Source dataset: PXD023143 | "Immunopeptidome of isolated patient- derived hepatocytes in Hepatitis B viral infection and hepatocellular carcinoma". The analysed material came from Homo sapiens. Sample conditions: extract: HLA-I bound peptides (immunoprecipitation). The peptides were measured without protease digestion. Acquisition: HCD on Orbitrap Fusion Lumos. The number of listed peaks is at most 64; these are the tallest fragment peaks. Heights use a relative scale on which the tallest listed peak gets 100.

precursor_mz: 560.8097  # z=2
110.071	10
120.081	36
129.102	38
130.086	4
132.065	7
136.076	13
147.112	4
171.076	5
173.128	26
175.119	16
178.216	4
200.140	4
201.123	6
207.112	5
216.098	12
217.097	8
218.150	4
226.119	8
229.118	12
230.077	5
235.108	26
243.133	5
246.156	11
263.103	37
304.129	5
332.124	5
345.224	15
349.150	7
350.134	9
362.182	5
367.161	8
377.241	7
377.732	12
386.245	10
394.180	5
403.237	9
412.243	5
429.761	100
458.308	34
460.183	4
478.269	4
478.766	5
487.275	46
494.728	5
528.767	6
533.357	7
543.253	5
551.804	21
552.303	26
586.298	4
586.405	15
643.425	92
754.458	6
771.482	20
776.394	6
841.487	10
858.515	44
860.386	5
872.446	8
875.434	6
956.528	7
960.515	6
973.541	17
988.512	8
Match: FDSQGKLVAR
ID confidence: almost certain, 99%
PTMs: none
Formula: C49H81N15O15
Monoisotopic mass: 1119.6037 Da
Mass error: +1.1 ppm
Bonds covered: 9 of 9
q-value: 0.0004
Order not fixed by the main ion series: none
Ion assignments:
175.119  y1
246.156  y2
345.224  y3
458.308  y4
586.405  y5
643.425  y6
771.482  y7
386.245  y7++
858.515  y8
429.761  y8++
973.541  y9
487.275  y9++
263.103  b2
350.134  b3
776.394  b7
754.458  y7-NH3
377.732  y7-NH3++
841.487  y8-NH3
478.269  y9-H2O++
478.766  y9-NH3++
332.124  b3-H2O
460.183  b4-H2O
235.108  a2
551.804  p-H2O++
216.098  int. SQ
120.081  Imm-F
552.303  p-H2O++ isotope